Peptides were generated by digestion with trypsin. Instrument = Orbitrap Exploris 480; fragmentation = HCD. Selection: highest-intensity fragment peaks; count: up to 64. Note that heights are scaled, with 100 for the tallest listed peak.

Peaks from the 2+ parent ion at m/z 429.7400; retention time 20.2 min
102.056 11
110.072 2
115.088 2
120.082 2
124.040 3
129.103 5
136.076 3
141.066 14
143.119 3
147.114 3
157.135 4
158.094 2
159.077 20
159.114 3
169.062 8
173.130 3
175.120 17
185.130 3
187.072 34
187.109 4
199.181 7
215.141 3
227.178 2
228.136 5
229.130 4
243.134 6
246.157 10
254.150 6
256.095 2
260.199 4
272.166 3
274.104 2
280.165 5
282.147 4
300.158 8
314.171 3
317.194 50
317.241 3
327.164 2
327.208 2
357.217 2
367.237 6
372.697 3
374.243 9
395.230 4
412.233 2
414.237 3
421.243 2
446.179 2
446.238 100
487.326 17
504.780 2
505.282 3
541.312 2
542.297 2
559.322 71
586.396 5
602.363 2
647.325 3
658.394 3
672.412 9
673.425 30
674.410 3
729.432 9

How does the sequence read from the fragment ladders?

At charge 2+, a precursor m/z of 429.7400 gives a neutral mass of 857.465 Da.

Here is the y series, read from the C-terminus and starting from water plus a proton (19.018):
y1 175.120: +156.102 = R
y2 246.157: +71.037 = A
y3 317.194: +71.037 = A
y4 446.238: +129.044 = E
y5 559.322: +113.084 = L/I
y6 672.412: +113.090 = L/I
y7 729.432: +57.020 = G
The last y ion falls 129.04 short of MH+, which corresponds to E

In the b series, reading runs from the N-terminus and begins at a proton (1.007):
b? 187.072: +186.065 = a gap consistent with W, or A + D, or E + G
b? 300.158: +113.086 = L/I

For the matched peptide, EGLLEAAR, the calculated mass is 857.461 Da. The ladders do not distinguish L from I.

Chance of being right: 0.99
Labelled peaks:
446.238: y4
559.322: y5
317.194: y3
187.072: b2
159.077: a2
175.120: y1
102.056: a1
246.157: y2
729.432: y7
672.412: y6
169.062: b2-H2O
300.158: b3
199.181: internal LL-CO
243.134: internal LE
280.165: y5++
282.147: b3-H2O
229.130: y2-NH3
395.230: b4-H2O
215.141: internal LE-CO
314.171: internal LEA
227.178: internal LL
541.312: y5-H2O
158.094: y1-NH3
542.297: y5-NH3